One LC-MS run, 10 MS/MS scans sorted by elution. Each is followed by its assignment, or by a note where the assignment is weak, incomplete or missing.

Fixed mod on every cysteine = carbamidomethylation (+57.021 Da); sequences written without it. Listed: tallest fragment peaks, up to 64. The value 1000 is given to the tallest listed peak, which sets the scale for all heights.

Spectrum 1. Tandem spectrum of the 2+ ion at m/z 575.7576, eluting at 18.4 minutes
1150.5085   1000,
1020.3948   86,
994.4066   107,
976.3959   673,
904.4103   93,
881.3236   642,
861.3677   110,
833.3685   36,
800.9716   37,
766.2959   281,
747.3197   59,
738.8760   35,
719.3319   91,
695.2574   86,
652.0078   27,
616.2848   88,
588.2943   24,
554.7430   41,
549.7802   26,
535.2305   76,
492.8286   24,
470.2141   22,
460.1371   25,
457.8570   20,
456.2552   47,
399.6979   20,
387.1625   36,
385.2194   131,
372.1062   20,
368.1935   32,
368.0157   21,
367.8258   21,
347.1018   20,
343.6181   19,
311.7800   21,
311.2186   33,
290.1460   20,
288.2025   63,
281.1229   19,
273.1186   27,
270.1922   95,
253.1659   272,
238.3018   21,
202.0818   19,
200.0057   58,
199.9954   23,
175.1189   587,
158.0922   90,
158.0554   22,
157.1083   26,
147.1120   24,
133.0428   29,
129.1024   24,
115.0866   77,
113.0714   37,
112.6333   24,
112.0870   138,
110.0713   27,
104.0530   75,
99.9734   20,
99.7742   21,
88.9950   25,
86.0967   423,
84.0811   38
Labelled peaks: y1 +R 175.12, y2 +D 290.15, y4 +MN 535.23, y5 +C 695.26, y6 +A 766.30, y7 +D 881.32, b2 +LR 270.19, b3 +D 385.22, b4 +A 456.26, b5 +C 616.28, b6 +M 747.32, b7 +N 861.37, b8 +D 976.40, y1-H2O 157.11, y1-NH3 158.09, y2-NH3 273.12, y3-NH3 387.16, y8-NH3 1020.39, b2-NH3 253.17, b3-NH3 368.19, a5 588.29, a6 719.33, a7 833.37, parent 1150.51, internal DAC 347.10, L/I immonium 86.10, M immonium 104.05, R-NH3 immonium 112.09, C(cam) immonium 133.04
Proposed peptide: LRDACMNDR
Reliability: confident
Precursor mass error: -1.1 ppm
Protein match: GDNF domain-containing protein (A0A5K4F6R0)
Order not shown by the fragments: L1-R2

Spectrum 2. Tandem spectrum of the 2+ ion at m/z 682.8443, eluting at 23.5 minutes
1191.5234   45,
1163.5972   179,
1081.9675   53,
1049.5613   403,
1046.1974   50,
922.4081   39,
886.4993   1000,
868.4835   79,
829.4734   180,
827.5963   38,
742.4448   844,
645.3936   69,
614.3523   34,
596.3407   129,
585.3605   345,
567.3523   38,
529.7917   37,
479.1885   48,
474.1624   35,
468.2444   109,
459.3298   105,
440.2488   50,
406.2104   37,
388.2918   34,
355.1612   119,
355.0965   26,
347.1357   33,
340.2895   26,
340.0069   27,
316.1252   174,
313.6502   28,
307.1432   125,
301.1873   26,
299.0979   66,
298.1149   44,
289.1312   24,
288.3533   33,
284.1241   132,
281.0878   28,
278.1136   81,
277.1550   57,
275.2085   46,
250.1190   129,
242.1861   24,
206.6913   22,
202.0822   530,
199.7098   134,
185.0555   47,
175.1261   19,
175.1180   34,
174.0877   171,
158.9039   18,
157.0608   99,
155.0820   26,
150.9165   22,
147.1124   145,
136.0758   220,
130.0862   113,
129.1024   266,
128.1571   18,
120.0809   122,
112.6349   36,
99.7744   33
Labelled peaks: y1 +K 147.11, y2 +K 275.21, y3 +L 388.29, y4 +A 459.33, y6 +GE 645.39, y7 +P 742.44, y8 +S 829.47, y9 +G 886.50, y10 +Y 1049.56, y11 +N 1163.60, b2 +NS 202.08, b3 +N 316.13, b4 +Y 479.19, y1-H2O 129.10, y1-NH3 130.09, y9-H2O 868.48, b2-NH3 185.06, b3-H2O 298.11, b3-NH3 299.10, a2 174.09, internal PG 155.08, internal LK 242.19, internal NY-CO 250.12, internal NY 278.11, internal PGE 284.12, internal PGEA 355.16, internal PGEAL 468.24, internal PGEALK 596.34, Y immonium 136.08
Proposed peptide: NSNYGSPGEALKK
Reliability: confident
Precursor mass error: +0.6 ppm
Order not shown by the fragments: N1-S2, G8-E9

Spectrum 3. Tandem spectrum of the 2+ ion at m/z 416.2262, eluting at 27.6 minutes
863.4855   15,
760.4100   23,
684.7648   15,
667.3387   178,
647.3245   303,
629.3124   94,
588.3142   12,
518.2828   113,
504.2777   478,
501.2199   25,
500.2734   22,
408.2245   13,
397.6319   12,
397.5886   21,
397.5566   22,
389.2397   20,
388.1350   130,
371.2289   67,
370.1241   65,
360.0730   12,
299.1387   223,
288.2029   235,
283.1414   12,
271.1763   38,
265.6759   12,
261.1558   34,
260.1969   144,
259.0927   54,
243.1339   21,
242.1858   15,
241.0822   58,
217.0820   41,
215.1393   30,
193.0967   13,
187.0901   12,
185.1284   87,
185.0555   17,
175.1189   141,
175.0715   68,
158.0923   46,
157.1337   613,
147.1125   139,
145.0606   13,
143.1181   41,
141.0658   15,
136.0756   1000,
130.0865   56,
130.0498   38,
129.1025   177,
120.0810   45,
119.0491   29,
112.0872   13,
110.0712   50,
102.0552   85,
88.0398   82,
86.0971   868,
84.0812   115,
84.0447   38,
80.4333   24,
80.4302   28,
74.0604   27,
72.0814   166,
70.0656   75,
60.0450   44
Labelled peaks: y1 +K 147.11, y2 +I 260.20, y3 +E 389.24, y4 +E 518.28, y5 +E 647.32, y6 +L 760.41, b2 +AL 185.13, y1-H2O 129.10, y1-NH3 130.09, y2-H2O 242.19, y3-H2O 371.23, y4-H2O 500.27, y5-H2O 629.31, a2 157.13, internal LE-CO 215.14, internal EE-H2O 241.08, internal LE 243.13, internal EE 259.09, internal EEE-H2O 370.12, internal EEE 388.14, internal LEEE 501.22, E-H2O immonium 84.04, K-NH3 immonium 84.08, L/I immonium 86.10, E immonium 102.06
Proposed peptide: ALEEEIK
Reliability: confident
Precursor mass error: -0.8 ppm
Protein match: Paramyosin (A0A3Q0KEE5)
Order not shown by the fragments: none

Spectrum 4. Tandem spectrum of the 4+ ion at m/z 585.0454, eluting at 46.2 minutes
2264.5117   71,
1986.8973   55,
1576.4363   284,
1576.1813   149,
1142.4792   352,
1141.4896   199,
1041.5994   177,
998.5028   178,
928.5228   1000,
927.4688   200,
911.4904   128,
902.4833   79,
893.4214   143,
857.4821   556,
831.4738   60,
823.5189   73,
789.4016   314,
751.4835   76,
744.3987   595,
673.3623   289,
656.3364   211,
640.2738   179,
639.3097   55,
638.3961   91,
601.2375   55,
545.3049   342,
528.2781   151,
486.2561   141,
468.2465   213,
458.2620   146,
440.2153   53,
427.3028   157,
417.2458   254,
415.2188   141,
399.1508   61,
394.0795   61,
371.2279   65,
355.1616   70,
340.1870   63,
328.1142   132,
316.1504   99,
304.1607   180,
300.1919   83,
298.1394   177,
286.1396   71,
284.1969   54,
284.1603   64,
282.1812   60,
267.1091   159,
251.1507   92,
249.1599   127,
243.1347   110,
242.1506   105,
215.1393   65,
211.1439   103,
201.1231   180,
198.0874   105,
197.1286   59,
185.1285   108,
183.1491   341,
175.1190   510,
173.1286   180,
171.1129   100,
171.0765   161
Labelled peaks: y1 +R 175.12, y2 +E 304.16, y3 +L 417.25, y4 +Q 545.30, y5 +Q 673.36, y6 +A 744.40, y7 +L 857.48, y8 +A 928.52, y9 +I 1041.60, y4-NH3 528.28, y5-NH3 656.34, y8-NH3 911.49, b2-H2O 198.09, b4-H2O 440.22, b10-H2O 1141.49, b10-NH3 1142.48, b11-NH3^2 640.27, internal SI-CO 173.13, internal IA 185.13, internal SI 201.12, internal IE-CO 215.14, internal QL 242.15, internal IE 243.13, internal HI 251.15
Proposed peptide: QSIETHSNFDHIALAQQLER
Reliability: probable
Precursor mass error: +0.7 ppm
Protein match: Clathrin heavy chain (A0A3Q0KQD5)
Order not shown by the fragments: Q1-H11

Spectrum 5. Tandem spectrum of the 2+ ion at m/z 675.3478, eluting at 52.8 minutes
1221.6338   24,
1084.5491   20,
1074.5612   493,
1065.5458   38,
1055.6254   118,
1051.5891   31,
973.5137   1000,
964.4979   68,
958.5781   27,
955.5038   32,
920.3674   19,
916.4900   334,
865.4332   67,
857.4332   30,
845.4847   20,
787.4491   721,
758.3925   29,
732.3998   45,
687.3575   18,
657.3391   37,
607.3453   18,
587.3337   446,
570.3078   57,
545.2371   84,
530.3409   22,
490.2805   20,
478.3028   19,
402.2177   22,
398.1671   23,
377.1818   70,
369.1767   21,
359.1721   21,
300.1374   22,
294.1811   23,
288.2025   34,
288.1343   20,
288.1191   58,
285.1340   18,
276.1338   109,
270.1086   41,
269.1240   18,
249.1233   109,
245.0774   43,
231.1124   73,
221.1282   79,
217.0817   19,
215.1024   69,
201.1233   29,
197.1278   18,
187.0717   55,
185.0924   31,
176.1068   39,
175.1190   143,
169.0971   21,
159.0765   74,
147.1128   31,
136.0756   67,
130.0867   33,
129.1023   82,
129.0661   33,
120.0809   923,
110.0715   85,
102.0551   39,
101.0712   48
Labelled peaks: y1 +R 175.12, y2 +I 288.20, y4 +AM 490.28, y5 +P 587.33, y7 +IS 787.45, y8 +E 916.49, y9 +G 973.51, y10 +T 1074.56, y11 +F 1221.63, b2 +GA 129.07, b3 +F 276.13, b4 +T 377.18, y3-NH3 402.22, y5-NH3 570.31, y6-NH3 657.34, y9-H2O 955.50, b4-H2O 359.17, b6-H2O 545.24, a2 101.07, internal TG 159.08, internal PA 169.10, internal SP 185.09, internal GE 187.07, internal IS 201.12, internal FT-CO 221.13, internal FT-H2O 231.11, internal FT 249.12, internal TGE-H2O 270.11, internal TGE 288.12, internal PAM 300.14, E immonium 102.06, F immonium 120.08
Proposed peptide: GAFTGEISPAMIR
Reliability: confident
Precursor mass error: +0.1 ppm
Protein match: Triosephosphate isomerase (TPI, P48501)
Order not shown by the fragments: G1-A2, I7-S8, A10-M11
Probably mixed in: VDATVEEELAFK (2+, m/z 675.84): y1 147.11, b2 215.10, y2 294.18, y4 478.30, y5 607.35, y7 865.43, y8 964.50, y9 1065.55

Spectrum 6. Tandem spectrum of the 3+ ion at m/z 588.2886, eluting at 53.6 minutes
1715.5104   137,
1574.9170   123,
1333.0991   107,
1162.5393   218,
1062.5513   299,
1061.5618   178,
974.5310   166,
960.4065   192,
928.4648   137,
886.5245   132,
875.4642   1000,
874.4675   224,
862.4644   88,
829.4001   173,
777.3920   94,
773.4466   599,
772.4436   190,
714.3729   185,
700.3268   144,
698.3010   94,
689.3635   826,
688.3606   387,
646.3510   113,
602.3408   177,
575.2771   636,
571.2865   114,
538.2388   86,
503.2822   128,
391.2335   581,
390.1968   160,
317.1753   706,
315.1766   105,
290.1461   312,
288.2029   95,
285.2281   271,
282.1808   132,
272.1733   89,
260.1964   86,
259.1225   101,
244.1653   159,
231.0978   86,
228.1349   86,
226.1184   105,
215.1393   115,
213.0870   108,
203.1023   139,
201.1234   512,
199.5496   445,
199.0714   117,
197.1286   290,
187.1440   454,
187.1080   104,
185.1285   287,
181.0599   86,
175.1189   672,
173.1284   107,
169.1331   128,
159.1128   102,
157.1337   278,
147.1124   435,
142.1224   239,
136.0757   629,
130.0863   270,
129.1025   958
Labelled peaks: y1 +K 147.11, y3 +PF 391.23, y5 +WH 714.37, y6 +D 829.40, y7 +V 928.46, y9 +SM[Oxidation] 1162.54, b2 +LT 215.14, b7 688.36, y1-H2O 129.10, y1-NH3 130.09, b2-H2O 197.13, a2 187.14
Proposed peptide: LTESGLSM[Oxidation]VDWHPFK
Reliability: confident
Precursor mass error: +2.5 ppm
Protein match: Cytochrome c oxidase assembly protein COX15-like protein (A0A5K4FC44)
Order not shown by the fragments: L1-T2, E3-L6, W11-H12, P13-F14

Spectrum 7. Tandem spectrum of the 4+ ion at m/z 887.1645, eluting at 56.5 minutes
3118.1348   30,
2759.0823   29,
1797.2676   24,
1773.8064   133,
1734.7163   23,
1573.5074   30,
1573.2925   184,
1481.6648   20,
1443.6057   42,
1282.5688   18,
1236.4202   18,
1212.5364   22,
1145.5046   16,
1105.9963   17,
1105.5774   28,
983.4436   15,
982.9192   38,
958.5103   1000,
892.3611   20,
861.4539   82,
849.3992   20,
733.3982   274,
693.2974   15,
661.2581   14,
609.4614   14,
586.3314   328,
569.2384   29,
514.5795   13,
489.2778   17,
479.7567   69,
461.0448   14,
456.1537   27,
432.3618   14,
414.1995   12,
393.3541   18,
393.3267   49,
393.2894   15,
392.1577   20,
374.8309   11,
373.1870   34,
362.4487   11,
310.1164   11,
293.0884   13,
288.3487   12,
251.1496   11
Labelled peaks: y4 489.28, y5 +P 586.33, y6 +F 733.40, y7 +Q 861.45, y8 +P 958.51, y8^2 479.76, y9 +F 1105.58, b3 +[Acetyl]-M[Oxidation]EH 456.15, b4 +I 569.24, b7 +GEH 892.36, b3-CH4SO 392.16, b17-H2O^2 982.92, internal HI 251.15, internal FPQ 373.19
Proposed peptide: [Acetyl]-M[Oxidation]EHIGEHSTSIYHDTVSIGGGSSFPQFPSQVR
Reliability: probable
Precursor mass error: -0.8 ppm
Protein match: Sorting nexin (A0A5K4E8I5)
Order not shown by the fragments: M1-H3, G5-H7, S8-S23, S29-R32

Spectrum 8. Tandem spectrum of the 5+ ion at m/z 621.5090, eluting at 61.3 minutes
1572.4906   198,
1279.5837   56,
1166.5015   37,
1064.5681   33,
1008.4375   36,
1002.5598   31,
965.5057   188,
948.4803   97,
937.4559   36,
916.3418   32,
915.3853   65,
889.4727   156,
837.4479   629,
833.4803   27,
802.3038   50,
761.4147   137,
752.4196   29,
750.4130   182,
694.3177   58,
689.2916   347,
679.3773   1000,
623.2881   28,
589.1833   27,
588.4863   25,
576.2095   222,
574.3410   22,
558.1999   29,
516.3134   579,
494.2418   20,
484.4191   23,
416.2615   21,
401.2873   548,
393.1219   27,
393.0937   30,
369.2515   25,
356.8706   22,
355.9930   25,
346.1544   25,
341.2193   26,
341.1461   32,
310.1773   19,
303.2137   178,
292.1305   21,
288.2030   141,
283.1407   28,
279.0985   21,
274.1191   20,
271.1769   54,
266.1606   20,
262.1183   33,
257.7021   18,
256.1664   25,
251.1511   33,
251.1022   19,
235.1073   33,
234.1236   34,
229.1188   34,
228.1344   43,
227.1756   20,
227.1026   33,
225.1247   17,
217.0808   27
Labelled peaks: y2 +IR 288.20, y3 +I 401.29, y4 +D 516.31, y5 +Y 679.38, y6 +A 750.41, y7 +S 837.45, y8 +Q 965.51, y9 +V 1064.57, b6 689.29, b8 +PE 915.39, y2-NH3 271.18, y8-NH3 948.48, internal PE 227.10, internal II 227.18, internal QV 228.13, internal DI 229.12, internal NF-CO 234.12, internal AY 235.11, internal YD-CO 251.10, internal IH 251.15, internal NF 262.12, internal HK 266.16, internal YD 279.10, internal PEN 341.15, internal GCK 346.15
Proposed peptide: IGCKDDPENFEEIHKQVVQSAYDIIR
Reliability: probable
Precursor mass error: +0.2 ppm
Order not shown by the fragments: I1-D6, P7-E8, N9-V17, I25-R26
Probably mixed in: GFSADGVEGHNVAELLQTELDKR (4+, m/z 622.06): b3 292.13, y2 303.21, y6 761.41, y7 889.47, y8 1002.56

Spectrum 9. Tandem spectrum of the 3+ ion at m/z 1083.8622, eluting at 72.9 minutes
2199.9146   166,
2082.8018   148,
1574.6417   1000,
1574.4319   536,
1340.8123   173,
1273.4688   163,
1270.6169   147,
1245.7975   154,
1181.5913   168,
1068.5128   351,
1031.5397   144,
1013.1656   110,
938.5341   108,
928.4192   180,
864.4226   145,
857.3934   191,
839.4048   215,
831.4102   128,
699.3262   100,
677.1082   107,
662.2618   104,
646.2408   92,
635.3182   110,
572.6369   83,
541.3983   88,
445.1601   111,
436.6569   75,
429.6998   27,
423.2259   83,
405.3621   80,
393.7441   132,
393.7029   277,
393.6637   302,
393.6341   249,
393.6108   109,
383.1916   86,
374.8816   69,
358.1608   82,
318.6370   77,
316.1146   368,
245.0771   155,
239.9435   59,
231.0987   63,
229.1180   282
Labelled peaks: y5 635.32, y7 +GF 839.40, y9 +TQ 1068.51, y10 +L 1181.59, b2 +ID 229.12, b3 +E 358.16
Proposed peptide: IDEAEPLTEEELAEKEELLTQGFTNWSK
Reliability: possible

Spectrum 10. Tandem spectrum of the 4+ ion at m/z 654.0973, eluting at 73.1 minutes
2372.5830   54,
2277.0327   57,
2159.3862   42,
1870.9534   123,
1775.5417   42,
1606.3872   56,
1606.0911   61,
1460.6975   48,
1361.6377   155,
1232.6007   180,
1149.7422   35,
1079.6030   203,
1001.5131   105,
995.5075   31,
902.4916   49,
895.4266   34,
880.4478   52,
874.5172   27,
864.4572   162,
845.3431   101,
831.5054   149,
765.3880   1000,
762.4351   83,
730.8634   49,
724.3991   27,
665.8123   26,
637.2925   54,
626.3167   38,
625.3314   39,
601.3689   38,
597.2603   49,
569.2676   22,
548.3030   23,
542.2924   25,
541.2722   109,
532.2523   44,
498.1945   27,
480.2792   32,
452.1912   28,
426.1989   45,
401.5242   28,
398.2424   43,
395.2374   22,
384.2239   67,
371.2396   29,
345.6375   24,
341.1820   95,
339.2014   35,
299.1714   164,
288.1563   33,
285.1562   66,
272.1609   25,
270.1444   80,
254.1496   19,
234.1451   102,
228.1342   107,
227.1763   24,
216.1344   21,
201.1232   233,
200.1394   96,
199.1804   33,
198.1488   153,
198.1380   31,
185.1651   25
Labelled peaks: y2 +SK 234.15, y6 765.39, y7 +V 864.46, y8 +H 1001.51, y11 +GSS 1232.60, y12 +E 1361.64, y13 +V 1460.70, y13^2 730.86, b2 +SL 201.12, b3 +S 288.16, y2-H2O 216.13, b3-H2O 270.14, b4-H2O 341.18, b7-H2O 625.33, b7-NH3 626.32, b8-H2O 724.40, internal IN-CO 200.14, internal IN 228.13, internal LSA-H2O 254.15, internal LSA 272.16, internal LGN 285.16, internal INA 299.17, internal LGNV 384.22, internal VINA 398.24, internal PYRD 532.25
Proposed peptide: SLSALGNVINALVEGSSHVPYRDSK
Reliability: probable
Precursor mass error: +1.6 ppm
Protein match: Kinesin heavy chain (A0A3Q0KBF8)
Order not shown by the fragments: S1-L2, A4-L12, G15-S17, P20-D23, S24-K25

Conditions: Origin (species): Schistosoma mansoni. The study maps the proteins of the esophagus and gut of adult Schistosoma mansoni to find vaccine candidates targeted by protective immunity. Dissected esophageal fragments and male heads were compared by shotgun proteomics with the posterior third of the male body, used as a reference proteome for relative quantification. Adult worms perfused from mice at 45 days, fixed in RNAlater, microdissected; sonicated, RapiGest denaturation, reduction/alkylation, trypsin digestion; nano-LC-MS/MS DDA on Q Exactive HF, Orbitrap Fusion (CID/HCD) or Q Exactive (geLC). The peptides result from digestion with trypsin.